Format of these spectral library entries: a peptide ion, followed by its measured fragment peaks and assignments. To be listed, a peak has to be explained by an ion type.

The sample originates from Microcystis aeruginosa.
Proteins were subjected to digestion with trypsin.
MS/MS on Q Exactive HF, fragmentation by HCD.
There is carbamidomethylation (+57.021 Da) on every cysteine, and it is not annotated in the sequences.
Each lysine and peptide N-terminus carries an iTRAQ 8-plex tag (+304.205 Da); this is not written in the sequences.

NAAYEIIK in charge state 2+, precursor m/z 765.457
102.055	4	imm E
136.075	12	imm Y
305.208	55	cleaved tag
419.250	69	b1
451.315	100	y1
462.292	14	a2
490.289	35	b2
533.328	12	a3
561.325	42	b3
564.398	21	y2
677.481	10	y3
696.397	4	a4
724.389	17	b4
756.934	4	parent-NH3++
853.430	62	b5
938.514	5	a6
948.502	4	b6-H2O
966.507	38	b6
969.578	11	y5
Confidence: 99%

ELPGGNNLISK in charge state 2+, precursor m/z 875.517
305.209	12	cleaved tag
326.146	4	int(PGGN)
406.256	7	a1
434.252	100	b1
440.189	6	int(PGGNN)
451.315	20	y1
519.341	16	a2
529.322	2	b2-H2O
538.347	24	y2
547.336	46	b2
553.271	9	int(PGGNNL)
602.351	3	y9++
644.393	2	b3
651.430	9	y3
658.897	2	y10++
701.410	2	b4
758.437	2	b5
764.520	3	y4
867.005	2	parent-NH3++
872.471	4	b6
878.562	2	y5
986.515	9	b7
1071.606	2	a8
1099.600	7	b8
1106.635	3	y8
1186.674	3	y9-NH3
1203.695	18	y9
1212.684	4	b9
1316.771	4	y10
Confidence: 99%

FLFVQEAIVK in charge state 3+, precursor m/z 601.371
101.071	22	imm Q
102.055	18	imm E
305.208	21	cleaved tag
311.135	6	int(QEA-H2O)
329.145	5	int(QEA)
424.283	11	a1
451.316	91	y1
452.274	54	b1
537.363	10	a2
550.384	62	y2
565.361	67	b2
663.467	17	y3
684.432	18	a3
712.431	100	b3
734.500	6	y4
811.497	33	b4
939.559	18	b5
1068.588	6	b6
1139.619	10	b7
Confidence: 99%

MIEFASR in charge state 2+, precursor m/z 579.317
102.055	7	imm E
104.053	10	imm M
112.087	17	imm R-NH3
157.108	3	y1-H2O
158.092	37	y1-NH3
175.119	100	y1
245.125	37	y2-NH3
262.151	12	y2
306.144	4	int(FAS)
316.161	18	y3-NH3
330.145	6	int(EFA-H2O)
333.189	13	y3
348.154	4	int(EFA)
390.201	5	int(IEF)
408.254	15	a1
436.249	71	b1
462.246	2	y4-H2O
463.230	11	y4-NH3
480.256	55	y4
521.337	7	a2
549.333	21	b2
570.308	6	parent-H2O++
591.289	11	y5-H2O
592.280	6	y5-NH3
609.298	28	y5
650.378	4	a3
678.376	45	b3
722.382	44	y6
825.445	14	b4
Confidence: 99%